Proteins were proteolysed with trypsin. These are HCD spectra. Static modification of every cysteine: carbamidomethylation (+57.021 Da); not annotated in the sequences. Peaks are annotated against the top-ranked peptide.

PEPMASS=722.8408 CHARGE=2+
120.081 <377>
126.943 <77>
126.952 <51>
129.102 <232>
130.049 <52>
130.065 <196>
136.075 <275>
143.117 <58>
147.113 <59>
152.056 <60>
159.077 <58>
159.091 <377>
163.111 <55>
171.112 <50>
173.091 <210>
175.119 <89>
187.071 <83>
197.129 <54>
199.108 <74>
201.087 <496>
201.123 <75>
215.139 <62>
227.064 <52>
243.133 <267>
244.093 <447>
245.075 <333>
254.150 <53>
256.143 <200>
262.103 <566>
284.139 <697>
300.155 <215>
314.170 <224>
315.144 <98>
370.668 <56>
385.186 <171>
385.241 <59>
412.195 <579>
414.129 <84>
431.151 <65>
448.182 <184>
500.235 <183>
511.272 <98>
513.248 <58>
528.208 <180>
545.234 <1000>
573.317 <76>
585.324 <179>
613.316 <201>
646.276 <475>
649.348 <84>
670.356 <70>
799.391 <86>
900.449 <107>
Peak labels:
- y(4), 545.234
- PW internal, 284.139
- PWQ internal, 412.195
- y(2), 262.103
- b(2), 201.087
- y(5), 646.276
- y(2)-H2O, 244.093
- immonium W, 159.091
- y(2)-NH3, 245.075
- EL internal, 243.133
- b(3), 314.170
- LEG internal, 300.155
- a(2), 173.091
- b(6), 613.316
- PW-CO internal, 256.143
- y(3), 448.182
- b(5), 500.235
- y(4)-NH3, 528.208
- a(6), 585.324
- WTP internal, 385.186
- b(8), 900.449
- WQ internal, 315.144
- b(7), 799.391
- EG internal, 187.071
- TP internal, 199.108
- y(3)-NH3, 431.151
- EL-CO internal, 215.139
- EG-CO internal, 159.077
- TPWQ internal, 513.248
- GI-CO internal, 143.117
- GI internal, 171.112
Best candidate: AELEGIWTPWQD, very high
PTMs: none; Chemical formula: C67H93N15O21; Calculated mass: 1443.6670 Da; Precursor mass error: +0.0 ppm; Intensity explained: 78%